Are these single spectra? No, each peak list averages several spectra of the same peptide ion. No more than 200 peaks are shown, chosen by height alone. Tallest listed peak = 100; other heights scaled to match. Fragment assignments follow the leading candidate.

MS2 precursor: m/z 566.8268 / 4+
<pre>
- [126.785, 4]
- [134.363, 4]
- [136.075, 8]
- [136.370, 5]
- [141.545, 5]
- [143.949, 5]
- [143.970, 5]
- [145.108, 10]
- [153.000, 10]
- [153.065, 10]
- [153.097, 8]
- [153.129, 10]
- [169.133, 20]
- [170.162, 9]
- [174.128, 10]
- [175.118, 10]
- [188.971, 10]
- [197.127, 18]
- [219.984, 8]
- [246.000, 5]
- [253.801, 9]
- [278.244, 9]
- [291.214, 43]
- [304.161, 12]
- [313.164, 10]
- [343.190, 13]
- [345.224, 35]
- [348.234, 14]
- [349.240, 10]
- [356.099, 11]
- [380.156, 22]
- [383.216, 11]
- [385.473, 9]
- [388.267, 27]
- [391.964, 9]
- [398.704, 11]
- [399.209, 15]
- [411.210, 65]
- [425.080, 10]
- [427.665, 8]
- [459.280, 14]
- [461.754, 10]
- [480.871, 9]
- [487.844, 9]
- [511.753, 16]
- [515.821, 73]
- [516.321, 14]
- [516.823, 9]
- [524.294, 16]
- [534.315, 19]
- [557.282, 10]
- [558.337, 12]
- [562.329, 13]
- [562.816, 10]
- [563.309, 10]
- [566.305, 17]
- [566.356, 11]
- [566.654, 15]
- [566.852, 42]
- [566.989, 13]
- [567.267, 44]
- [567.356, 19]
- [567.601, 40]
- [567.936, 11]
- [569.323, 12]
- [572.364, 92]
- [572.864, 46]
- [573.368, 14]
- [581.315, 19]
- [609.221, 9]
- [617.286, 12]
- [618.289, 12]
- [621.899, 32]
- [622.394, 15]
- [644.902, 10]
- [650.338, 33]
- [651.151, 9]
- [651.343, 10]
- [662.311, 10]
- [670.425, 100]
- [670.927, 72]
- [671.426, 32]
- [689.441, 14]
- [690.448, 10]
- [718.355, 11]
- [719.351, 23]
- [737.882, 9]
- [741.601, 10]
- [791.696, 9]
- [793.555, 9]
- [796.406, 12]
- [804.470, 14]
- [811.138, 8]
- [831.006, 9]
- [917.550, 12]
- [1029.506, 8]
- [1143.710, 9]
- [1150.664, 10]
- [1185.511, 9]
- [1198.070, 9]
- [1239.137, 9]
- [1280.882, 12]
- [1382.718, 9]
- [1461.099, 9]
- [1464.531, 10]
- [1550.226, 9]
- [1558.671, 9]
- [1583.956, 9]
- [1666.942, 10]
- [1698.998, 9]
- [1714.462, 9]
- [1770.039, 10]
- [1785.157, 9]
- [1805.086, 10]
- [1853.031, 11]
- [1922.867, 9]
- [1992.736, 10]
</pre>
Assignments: y1+ (175.118); y2+ (304.161); y4+ (689.441); y4++ (345.224); y5+ (804.470); y6+ (917.550); y6++ (459.280); y7++ (515.821); y8+ (1143.710); y8++ (572.364); y9++ (621.899); y10++ (670.425); b2+ (411.210); b3+ (524.294); b4+ (581.315); b6+ (796.406); b6++ (398.704); b8++ (511.753); y4-H2O+ (671.426); y13-NH3+ (1666.942); b4-H2O+ (563.309); b5-H2O+ (650.338); a2+ (383.216); internal PV-CO (169.133); internal PV (197.127); whole tag (145.108); y7++ isotope (516.321); y7++ 2nd isotope (516.823); y8++ isotope (572.864); y8++ 2nd isotope (573.368); y9++ isotope (622.394); b5-H2O+ isotope (651.343); y10++ isotope (670.927); y4+ isotope (690.448)
Assignment: [iTRAQ4plex]-EHIGSQEPVILIDK[iTRAQ4plex]IER - 99%
Modifications: an iTRAQ 4-plex tag on the N-terminus and an iTRAQ 4-plex tag on K14
Molecular formula: C95[13C]6H170N26[15N]2O30
Calculated mass: 2263.2780 Da
Cleavages seen: 13 of 16

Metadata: Material from Plasmodium falciparum was analysed. MS2 fragmentation method: HCD.